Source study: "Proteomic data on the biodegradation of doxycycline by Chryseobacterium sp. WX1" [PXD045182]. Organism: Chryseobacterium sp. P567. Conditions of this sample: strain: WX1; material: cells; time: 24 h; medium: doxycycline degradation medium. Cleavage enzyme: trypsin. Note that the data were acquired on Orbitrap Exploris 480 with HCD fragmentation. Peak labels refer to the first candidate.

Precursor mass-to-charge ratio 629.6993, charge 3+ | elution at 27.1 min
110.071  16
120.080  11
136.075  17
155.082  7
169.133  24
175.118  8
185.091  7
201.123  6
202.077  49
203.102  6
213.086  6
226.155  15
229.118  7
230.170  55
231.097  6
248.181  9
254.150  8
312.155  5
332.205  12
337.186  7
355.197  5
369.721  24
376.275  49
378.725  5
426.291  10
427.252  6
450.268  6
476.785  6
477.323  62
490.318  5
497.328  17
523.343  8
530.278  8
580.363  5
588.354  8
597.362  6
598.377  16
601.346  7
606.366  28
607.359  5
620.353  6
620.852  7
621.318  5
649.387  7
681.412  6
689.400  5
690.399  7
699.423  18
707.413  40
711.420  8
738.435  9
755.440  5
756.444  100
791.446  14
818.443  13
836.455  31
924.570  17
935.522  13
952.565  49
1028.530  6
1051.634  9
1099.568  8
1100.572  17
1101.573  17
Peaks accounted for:
376.28,y1 +K[TMT6plex]
477.32,y2 +T
606.37,y3 +E
707.41,y4 +T
836.46,y5 +E
935.52,y6 +V
426.29,b2 +[TMT6plex]-PV
497.33,b3 +A
598.38,b4 +T
699.42,b5 +T
756.44,b6 +G
952.57,b8 +PV
1051.63,b9 +V
588.35,y3-H2O
689.40,y4-H2O
818.44,y5-H2O
580.36,b4-H2O
681.41,b5-H2O
738.44,b6-H2O
924.57,a8
155.08,internal GP
185.09,internal TT-H2O
201.12,internal VE-CO
203.10,internal TT
213.09,internal ET-H2O
229.12,internal VE
231.10,internal ET
254.15,internal GPV
355.20,internal TGPV
230.17,cleaved tag
Best hit: [TMT6plex]-PVATTGPVVETETK[TMT6plex]
Probability: 99%
Could also be: n/a
Molecular formula: C78[13C]8H145N17[15N]2O27 | Bonds covered: 11 of 13 | Protein: OmpA family protein (EU348_05925, A0A411DK60) | Residues: 354-367 | Cleavage: one end was not made by the enzyme | Residues the ladder does not order: P1-V2, P7-V8